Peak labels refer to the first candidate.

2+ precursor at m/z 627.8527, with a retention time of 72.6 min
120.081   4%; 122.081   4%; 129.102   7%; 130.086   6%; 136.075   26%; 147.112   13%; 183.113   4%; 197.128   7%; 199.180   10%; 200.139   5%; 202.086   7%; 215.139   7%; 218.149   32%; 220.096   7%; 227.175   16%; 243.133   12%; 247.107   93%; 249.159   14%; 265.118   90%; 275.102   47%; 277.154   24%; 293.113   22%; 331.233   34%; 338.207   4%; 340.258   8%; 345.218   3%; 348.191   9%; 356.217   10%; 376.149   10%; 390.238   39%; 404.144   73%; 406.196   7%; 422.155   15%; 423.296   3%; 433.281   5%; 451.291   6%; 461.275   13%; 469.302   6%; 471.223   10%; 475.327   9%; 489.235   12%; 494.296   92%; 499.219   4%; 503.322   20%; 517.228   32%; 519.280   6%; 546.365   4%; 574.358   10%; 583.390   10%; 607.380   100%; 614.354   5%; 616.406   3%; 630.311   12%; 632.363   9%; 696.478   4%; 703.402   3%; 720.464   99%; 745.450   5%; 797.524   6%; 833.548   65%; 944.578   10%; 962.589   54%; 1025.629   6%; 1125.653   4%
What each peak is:
147.112,y1+ +K
218.149,y2+ +A
331.233,y3+ +L
494.296,y4+ +Y
607.380,y5+ +I
720.464,y6+ +L
833.548,y7+ +L
962.589,y8+ +E
1125.653,y9+ +Y
293.113,b2+ +EY
422.155,b3+ +E
129.102,y1-H2O+
130.086,y1-NH3+
200.139,y2-H2O+
944.578,y8-H2O+
275.102,b2-H2O+
404.144,b3-H2O+
517.228,b4-H2O+
630.311,b5-H2O+
265.118,a2+
199.180,int LL-CO
215.139,int EL-CO
227.175,int LL
243.133,int EL
249.159,int IY-CO
277.154,int IY
338.207,int ELL-H2O
340.258,int LLI
348.191,int YLA
356.217,int ELL
390.238,int LIY
406.196,int YEL
461.275,int IYLA
469.302,int ELLI
503.322,int LLIY
519.280,int YELL
136.075,imm(Y)
Leading candidate: EYELLIYLAK (0.99)
Formula: C61H95N11O17 | Theoretical neutral mass: 1253.6907 Da | Precursor mass error: +0.1 ppm | Bonds covered: 9 of 9 | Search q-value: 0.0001 | Precursor neutral mass: 1253.691 Da

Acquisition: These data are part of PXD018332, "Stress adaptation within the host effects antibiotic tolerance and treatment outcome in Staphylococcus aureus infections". Organism of origin: Staphylococcus aureus. Experimental condition: extract: insoluble protein fraction, trypsin digest. The digestion used trypsin. Recorded on Q Exactive.